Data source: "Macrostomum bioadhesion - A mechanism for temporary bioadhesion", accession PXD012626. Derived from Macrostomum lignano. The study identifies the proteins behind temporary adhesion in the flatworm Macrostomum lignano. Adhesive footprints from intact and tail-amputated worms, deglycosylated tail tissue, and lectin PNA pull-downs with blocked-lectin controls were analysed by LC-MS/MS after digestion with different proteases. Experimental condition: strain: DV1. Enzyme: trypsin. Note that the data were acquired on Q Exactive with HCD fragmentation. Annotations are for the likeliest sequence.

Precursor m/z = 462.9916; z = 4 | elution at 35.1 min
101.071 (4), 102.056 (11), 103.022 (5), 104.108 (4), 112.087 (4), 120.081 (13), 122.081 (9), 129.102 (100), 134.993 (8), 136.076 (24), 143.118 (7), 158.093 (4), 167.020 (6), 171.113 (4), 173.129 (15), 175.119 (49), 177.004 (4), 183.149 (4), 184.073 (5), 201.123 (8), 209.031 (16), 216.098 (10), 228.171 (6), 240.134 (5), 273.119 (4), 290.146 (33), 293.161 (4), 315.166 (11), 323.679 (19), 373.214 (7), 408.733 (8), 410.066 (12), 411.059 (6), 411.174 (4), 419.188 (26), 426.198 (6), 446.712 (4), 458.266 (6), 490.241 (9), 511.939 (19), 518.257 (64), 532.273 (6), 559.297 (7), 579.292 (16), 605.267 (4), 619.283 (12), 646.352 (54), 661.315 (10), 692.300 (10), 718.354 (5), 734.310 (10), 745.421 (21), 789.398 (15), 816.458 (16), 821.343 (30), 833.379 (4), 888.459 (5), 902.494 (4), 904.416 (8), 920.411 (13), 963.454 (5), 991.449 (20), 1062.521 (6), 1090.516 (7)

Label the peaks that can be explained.
175.119 -> y1, 290.146 -> y2, 419.188 -> y3, 518.257 -> y4, 646.352 -> y5, 323.679 -> y5++, 745.421 -> y6, 373.214 -> y6++, 816.458 -> y7, 408.733 -> y7++, 458.266 -> y8++, 511.939 -> y13+++, 579.292 -> y15+++, 201.123 -> b2, 158.093 -> y1-NH3, 273.119 -> y2-NH3, 315.166 -> y5-NH3++, 173.129 -> a2, 143.118 -> internal VA-CO, 171.113 -> internal VA, 228.171 -> internal VK, 490.241 -> internal DFRA, 102.056 -> imm(E), 112.087 -> imm(R-NH3), 120.081 -> imm(F)

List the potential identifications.
LSDFRADEVAVKVEDR
Posterior probability: 0.99